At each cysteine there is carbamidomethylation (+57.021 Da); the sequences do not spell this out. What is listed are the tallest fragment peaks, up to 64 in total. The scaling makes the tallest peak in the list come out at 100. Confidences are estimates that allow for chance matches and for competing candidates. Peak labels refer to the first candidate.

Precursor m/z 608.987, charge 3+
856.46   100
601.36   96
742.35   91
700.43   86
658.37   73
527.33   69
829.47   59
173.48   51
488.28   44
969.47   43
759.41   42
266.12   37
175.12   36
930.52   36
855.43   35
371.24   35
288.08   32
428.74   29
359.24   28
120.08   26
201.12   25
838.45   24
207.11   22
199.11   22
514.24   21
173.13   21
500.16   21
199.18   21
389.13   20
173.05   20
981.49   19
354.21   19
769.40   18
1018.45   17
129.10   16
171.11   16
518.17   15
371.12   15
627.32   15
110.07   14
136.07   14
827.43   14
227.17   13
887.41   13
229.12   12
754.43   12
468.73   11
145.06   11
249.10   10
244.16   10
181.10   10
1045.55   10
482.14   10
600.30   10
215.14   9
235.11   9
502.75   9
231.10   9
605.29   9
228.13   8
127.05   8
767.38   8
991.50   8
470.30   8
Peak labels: 175.12 -> y1 +R; 371.24 -> y3 +PV; 470.30 -> y4 +V; 527.33 -> y5 +G; 658.37 -> y6 +M; 759.41 -> y7 +T; 856.46 -> y8 +P; 428.74 -> y8^2+; 266.12 -> b2 +HQ; 514.24 -> b4 +TF; 627.32 -> b5 +L; 742.35 -> b6 +D; 855.43 -> b7 +L; 969.47 -> b8 +N; 354.21 -> y3-17; 838.45 -> y8-18; 249.10 -> b2-17; 827.43 -> a7; 171.11 -> internal PT-28; 181.10 -> internal PT-18; 199.11 -> internal PT; 201.12 -> internal LD-28; 228.13 -> internal LN; 229.12 -> internal LD; 110.07 -> imm H; 120.08 -> imm F
Best hit: HQTFLDLNPTMGVPVR (secure, 99%)
Organism: Labeo rohita
Neutral mass: 1823.939 Da

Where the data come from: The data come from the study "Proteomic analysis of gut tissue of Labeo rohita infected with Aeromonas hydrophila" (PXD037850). The sample comes from Labeo rohita. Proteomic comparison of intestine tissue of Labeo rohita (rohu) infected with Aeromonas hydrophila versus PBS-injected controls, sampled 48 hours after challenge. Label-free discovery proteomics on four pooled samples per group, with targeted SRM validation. Recorded for this sample: material: intestine tissue; treatment: vehicle (PBS injection); time: 48 hours post infection. Peptides were generated by digestion with trypsin. MS2 spectra: HCD, acquired on Orbitrap Fusion.